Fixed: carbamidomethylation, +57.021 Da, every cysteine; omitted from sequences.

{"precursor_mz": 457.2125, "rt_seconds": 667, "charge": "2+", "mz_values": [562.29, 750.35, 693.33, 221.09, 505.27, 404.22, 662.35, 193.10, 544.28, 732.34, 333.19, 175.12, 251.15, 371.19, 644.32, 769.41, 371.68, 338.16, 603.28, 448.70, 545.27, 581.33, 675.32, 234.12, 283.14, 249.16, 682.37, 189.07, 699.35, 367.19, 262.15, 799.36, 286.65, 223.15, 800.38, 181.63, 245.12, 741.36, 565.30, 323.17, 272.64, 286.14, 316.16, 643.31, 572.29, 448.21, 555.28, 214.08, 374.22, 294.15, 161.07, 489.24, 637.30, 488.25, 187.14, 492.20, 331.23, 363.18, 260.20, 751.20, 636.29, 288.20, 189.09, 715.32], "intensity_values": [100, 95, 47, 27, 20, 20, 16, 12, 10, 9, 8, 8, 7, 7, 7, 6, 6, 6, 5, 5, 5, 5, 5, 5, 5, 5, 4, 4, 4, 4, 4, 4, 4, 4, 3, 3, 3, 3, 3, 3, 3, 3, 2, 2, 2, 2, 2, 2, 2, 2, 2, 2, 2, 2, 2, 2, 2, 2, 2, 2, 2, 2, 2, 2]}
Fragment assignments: 175.12 -> y1 +R; 262.15 -> y2 +S; 333.19 -> y3 +A; 404.22 -> y4 +A; 505.27 -> y5 +T; 562.29 -> y6 +G; 693.33 -> y7 +M; 750.35 -> y8 +G; 221.09 -> b2 +YG; 245.12 -> y2-NH3; 316.16 -> y3-NH3; 544.28 -> y6-H2O; 272.64 -> y6-H2O^2; 675.32 -> y7-H2O; 338.16 -> y7-H2O^2; 732.34 -> y8-H2O; 492.20 -> b5-H2O; 193.10 -> a2; 448.21 -> precursor-H2O^2; 448.70 -> precursor-NH3^2; 161.07 -> int. GM-CO; 189.07 -> int. GM
Plausible peptides:
* YGMGTAASR (0.99)
Modifications: none | Theoretical neutral mass: 912.4124 Da | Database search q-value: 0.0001 | Protein's organism: Saccharomyces cerevisiae | Measured neutral mass: 912.410 Da | Stretches of unproven order: none

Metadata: The sample material stems from Saccharomyces cerevisiae. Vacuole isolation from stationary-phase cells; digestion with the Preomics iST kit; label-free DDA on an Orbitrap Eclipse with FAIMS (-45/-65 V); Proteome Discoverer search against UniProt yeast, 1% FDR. Experimental condition: strain: BY4741; material: isolated vacuoles; genotype: vps35 deletion; time: stationary phase. Proteins were digested with trypsin. Fragmentation was carried out by HCD, with Orbitrap Eclipse as the instrument.